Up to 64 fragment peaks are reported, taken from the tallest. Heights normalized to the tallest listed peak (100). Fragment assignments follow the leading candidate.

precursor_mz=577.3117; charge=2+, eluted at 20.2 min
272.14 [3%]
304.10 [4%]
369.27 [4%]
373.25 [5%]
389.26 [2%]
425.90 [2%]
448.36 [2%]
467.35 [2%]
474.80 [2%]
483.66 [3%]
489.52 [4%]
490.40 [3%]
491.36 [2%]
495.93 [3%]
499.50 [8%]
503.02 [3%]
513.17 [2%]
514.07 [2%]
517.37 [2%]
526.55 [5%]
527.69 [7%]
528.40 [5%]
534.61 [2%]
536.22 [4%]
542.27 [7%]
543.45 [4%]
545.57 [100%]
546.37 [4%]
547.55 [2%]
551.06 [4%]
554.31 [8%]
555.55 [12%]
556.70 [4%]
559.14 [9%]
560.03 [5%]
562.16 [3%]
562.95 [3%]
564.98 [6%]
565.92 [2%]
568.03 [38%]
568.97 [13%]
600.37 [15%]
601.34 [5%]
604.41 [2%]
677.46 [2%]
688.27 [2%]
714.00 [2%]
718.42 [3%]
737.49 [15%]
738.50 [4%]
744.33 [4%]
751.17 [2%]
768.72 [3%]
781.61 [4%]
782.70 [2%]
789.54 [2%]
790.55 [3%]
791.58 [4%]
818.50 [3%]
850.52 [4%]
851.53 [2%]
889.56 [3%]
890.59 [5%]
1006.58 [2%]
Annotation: 304.10 b_3, 373.25 y_3, 389.26 a_4, 536.22 b_5-H2O, 554.31 b_5, 568.03 prec-H2O^2, 600.37 y_6, 601.34 y_6 isotope, 737.49 y_7, 738.50 y_7 isotope, 850.52 y_8, 851.53 y_8 isotope
Best candidate: VGM[Oxidation]IHGGLTPR - 0.99
Modifications: oxidation on M3; Molecular formula: C49H84N16O14S; Calculated monoisotopic mass: 1152.6074 Da; Cleavages seen: 4 of 10; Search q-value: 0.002; From protein: DEAD-box ATP-dependent RNA helicase CshB (cshB, A0A0H3KGR0); Taxon: Staphylococcus aureus; Precursor neutral mass: 1152.609 Da; Stretches of unproven order: V1-M3, G6-L8, T9-R11

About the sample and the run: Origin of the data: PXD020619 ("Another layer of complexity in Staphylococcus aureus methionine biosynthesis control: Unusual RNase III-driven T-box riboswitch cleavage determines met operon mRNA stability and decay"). Taxonomy: Staphylococcus aureus subsp. aureus str. Newman. The sample: strain: Newman; material: cells; medium: chemically defined medium without methionine; treatment: methionine addition after methionine deprivation; dose: 10 mM methionine; time: 60 min after methionine addition; method: Orbitrap Elite, label-free. Cleavage enzyme: trypsin. The peptide ions were fragmented by CID. Fragment masses are of low resolution, good to about 0.5 m/z.